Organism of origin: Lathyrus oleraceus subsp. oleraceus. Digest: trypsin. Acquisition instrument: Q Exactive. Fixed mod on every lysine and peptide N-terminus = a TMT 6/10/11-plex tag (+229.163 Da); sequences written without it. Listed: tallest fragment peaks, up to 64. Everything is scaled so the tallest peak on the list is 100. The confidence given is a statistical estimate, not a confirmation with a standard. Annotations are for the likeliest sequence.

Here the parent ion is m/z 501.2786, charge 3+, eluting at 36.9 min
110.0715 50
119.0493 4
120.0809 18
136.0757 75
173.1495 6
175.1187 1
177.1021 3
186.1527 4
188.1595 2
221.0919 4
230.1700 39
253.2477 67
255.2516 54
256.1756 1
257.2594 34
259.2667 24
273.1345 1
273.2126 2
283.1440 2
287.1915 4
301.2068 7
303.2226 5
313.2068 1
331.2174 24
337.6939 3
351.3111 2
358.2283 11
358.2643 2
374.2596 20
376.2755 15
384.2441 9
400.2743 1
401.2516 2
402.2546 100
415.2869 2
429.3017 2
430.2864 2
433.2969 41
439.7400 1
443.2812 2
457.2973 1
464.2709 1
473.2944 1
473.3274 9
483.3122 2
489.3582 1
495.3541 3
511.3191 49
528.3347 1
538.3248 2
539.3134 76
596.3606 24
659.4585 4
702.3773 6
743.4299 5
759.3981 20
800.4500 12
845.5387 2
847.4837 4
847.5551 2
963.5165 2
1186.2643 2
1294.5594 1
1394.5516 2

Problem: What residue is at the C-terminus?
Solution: Residue: lysine (K).

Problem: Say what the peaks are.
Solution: 376.28 -> y1 +K, 433.30 -> y2 +G, 596.36 -> y3 +Y, 743.43 -> y4 +F, 800.45 -> y5 +G, 963.52 -> y6 +Y, 331.22 -> b1 +T, 402.25 -> b2 +A, 539.31 -> b3 +H, 702.38 -> b4 +Y, 759.40 -> b5 +G, 358.26 -> y1-H2O, 415.29 -> y2-H2O, 384.24 -> b2-H2O, 303.22 -> a1, 374.26 -> a2, 511.32 -> a3, 221.09 -> int. YG, 110.07 -> Imm-H, 120.08 -> Imm-F, 136.08 -> Imm-Y, 230.17 -> intact tag

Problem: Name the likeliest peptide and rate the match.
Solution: TAHYGFYGK - very strong

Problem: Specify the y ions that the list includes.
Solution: y1, y2, y3, y4, y5 and y6.

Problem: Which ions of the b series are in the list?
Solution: b1, b2, b3, b4 and b5.